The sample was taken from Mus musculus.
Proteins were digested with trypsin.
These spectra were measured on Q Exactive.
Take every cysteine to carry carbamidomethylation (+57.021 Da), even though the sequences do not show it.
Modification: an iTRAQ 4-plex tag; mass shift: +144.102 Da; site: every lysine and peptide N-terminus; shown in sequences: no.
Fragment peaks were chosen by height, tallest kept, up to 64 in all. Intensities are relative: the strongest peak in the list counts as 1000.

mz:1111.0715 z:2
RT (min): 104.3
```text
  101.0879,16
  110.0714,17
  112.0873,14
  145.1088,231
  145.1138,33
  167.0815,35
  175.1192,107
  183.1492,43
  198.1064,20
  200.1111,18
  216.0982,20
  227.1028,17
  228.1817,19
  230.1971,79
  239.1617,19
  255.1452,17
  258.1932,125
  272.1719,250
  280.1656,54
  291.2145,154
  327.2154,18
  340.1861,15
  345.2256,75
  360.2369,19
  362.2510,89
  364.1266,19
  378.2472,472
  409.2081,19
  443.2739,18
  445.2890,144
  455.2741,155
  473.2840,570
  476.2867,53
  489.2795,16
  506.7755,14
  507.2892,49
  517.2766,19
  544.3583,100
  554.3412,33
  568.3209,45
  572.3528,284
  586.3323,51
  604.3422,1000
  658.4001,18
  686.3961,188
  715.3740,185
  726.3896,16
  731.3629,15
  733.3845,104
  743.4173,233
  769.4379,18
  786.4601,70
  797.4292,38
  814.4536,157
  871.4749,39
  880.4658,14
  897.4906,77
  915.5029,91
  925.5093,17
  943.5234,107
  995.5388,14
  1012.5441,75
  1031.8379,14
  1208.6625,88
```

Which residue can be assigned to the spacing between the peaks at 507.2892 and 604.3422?
The spacing comes out at 97.0530. That corresponds to proline (P), residue mass 97.0528.

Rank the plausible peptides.
LSQVNGATPVS[Phospho]PIEPESK
Estimated probability: 99%
Also possible: nothing close

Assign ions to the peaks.
145.11 cleaved tag; 216.10 internal-SQ; 227.10 internal-EP; 230.20 a1; 258.19 b1; 291.21 y1; 327.22 b2-H2O; 340.19 internal-PIE; 345.23 b2; 360.24 y2-H2O; 364.13 internal-PVS[Phospho]; 378.25 y2; 445.29 a3; 455.27 b3-H2O; 473.28 b3; 489.28 y3-H2O; 507.29 y3; 544.36 a4; 554.34 b4-H2O; 572.35 b4; 586.33 y4-H2O; 604.34 y4; 658.40 a5; 686.40 b5; 715.37 y5-H2O; 726.39 b6-NH3; 733.38 y5; 743.42 b6; 786.46 a7; 797.43 b7-NH3; 814.45 b7; 897.49 b8-H2O; 915.50 b8; 925.51 y7-H2O; 943.52 y7; 1208.66 y10-H3PO4

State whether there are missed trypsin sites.
No missed sites.

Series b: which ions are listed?
b1, b2, b3, b4, b5, b6, b7 and b8.

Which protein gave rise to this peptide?
Myb-binding protein 1A (Mybbp1a, Q7TPV4), residues 1270 to 1287.

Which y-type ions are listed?
y1, y2, y3, y4, y5 and y7.